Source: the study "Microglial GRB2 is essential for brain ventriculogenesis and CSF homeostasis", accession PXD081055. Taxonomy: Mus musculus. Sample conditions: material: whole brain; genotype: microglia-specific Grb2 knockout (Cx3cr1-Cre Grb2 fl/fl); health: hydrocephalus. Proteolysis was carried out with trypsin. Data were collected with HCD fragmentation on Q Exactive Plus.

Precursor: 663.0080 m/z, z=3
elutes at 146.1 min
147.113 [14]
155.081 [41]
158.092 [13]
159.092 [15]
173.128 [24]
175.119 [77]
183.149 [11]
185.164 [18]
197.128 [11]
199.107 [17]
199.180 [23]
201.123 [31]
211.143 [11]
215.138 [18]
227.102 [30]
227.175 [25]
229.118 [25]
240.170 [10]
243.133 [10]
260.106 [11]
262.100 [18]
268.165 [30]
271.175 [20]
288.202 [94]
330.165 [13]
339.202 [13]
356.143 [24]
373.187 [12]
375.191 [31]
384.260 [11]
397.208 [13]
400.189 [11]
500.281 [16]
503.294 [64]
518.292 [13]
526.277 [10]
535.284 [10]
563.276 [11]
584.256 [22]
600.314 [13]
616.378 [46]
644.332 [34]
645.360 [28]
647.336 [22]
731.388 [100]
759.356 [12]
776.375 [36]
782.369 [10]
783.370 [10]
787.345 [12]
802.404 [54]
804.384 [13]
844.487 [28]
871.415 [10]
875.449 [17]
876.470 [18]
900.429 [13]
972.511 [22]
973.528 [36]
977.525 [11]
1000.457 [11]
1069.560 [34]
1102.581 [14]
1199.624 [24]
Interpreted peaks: 158.092 = y1-NH3; 175.119 = y1; 201.123 = a2; 229.118 = b2; 271.175 = y2-NH3; 288.202 = y2; 330.165 = internal SIE; 356.143 = internal PEE; 397.208 = b4-H2O; 503.294 = y4; 584.256 = internal PEELD; 600.314 = y10²⁺; 616.378 = y5; 844.487 = y7; 973.528 = y8; 1102.581 = y9; 1199.624 = y10
Ranked matches: {"LDVSIEMPEELDISQLR": 0.99}
Mods: none; Calculated monoisotopic mass: 1985.9980 Da; Cleavages seen: 9 of 16; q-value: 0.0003; Neutral mass: 1986.002 Da
Further peaks fit a co-eluting peptide: VAGTGEGGLEELVEELNSGK, 3+, precursor 663.33. Ions: 147.113 = y1; 518.292 = y5; 647.336 = y6; 776.375 = y7; 871.415 = b10; 875.449 = y8; 1000.457 = b11